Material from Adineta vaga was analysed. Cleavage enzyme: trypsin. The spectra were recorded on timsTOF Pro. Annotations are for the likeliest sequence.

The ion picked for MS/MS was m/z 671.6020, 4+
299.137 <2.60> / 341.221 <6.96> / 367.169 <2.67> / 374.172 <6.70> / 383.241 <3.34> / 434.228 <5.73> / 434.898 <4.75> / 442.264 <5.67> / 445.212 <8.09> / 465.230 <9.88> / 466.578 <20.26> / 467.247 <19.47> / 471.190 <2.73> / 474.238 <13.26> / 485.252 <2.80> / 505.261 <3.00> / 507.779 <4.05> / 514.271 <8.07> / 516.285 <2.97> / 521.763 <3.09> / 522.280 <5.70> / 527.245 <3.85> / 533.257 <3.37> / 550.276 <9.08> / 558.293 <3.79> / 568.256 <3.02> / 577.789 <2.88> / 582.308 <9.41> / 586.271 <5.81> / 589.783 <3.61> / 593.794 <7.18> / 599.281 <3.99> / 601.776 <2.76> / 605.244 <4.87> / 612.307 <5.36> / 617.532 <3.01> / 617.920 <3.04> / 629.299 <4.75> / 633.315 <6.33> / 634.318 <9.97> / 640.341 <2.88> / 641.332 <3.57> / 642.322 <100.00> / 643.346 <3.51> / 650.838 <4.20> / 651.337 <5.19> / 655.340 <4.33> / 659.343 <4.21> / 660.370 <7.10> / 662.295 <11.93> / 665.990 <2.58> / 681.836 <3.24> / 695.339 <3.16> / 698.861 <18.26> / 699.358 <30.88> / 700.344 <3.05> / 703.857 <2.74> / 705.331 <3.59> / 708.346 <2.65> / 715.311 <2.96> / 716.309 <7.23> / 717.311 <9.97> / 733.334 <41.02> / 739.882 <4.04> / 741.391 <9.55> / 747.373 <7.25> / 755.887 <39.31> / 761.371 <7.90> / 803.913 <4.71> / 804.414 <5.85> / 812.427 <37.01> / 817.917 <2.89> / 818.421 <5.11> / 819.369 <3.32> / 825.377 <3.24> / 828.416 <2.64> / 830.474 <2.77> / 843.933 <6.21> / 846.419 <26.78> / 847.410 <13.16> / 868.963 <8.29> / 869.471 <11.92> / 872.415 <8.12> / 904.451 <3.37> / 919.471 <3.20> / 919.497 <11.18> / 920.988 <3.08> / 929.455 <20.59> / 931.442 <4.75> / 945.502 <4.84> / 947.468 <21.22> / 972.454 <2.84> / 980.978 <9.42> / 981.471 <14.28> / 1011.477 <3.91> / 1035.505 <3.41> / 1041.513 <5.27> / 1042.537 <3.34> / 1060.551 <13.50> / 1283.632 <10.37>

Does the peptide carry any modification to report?
Yes. Modification list: carbamidomethylation on C2.

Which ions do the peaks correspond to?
{"514.271": "y4", "629.299": "y5 +D", "872.415": "y7 +DK", "550.276": "y9(2+) +NL", "593.794": "y10(2+) +S", "1283.632": "y11 +P", "642.322": "y11(2+)", "698.861": "y12(2+) +L", "755.887": "y13(2+) +N", "812.427": "y14(2+) +I", "868.963": "y15(2+) +I", "919.497": "y16(2+) +T", "533.257": "b4", "662.295": "b5 +E", "733.334": "b6 +A", "367.169": "b6(2+)", "846.419": "b7 +I", "947.468": "b8 +T", "474.238": "b8(2+)", "1060.551": "b9 +I", "633.315": "y11-18(2+)", "747.373": "y13-17(2+)", "803.913": "y14-17(2+)", "716.309": "b6-17", "828.416": "b7-18", "929.455": "b8-18", "465.230": "b8-18(2+)", "1042.537": "b9-18", "505.261": "a4", "818.421": "a7", "919.471": "a8", "299.137": "PSN internal", "341.221": "IIN internal", "374.172": "PFE internal", "442.264": "TIIN internal", "527.245": "PSNLD internal", "558.293": "PFEAI internal", "655.340": "PSNLDK internal", "659.343": "PFEAIT internal", "699.358": "y12(2+) isotope", "804.414": "y14-17(2+) isotope", "869.471": "y15(2+) isotope"}

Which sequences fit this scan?
KC(+57.02)PFEAITIINLPSNLDKDTTHR (prob. 99%)
Probable co-eluting peptide: GHIYDILC(+57.02)NWTEQHVK, 3+, precursor 671.66. Ions: y3 383.241, y5 640.341, y6 741.391, y8 1041.513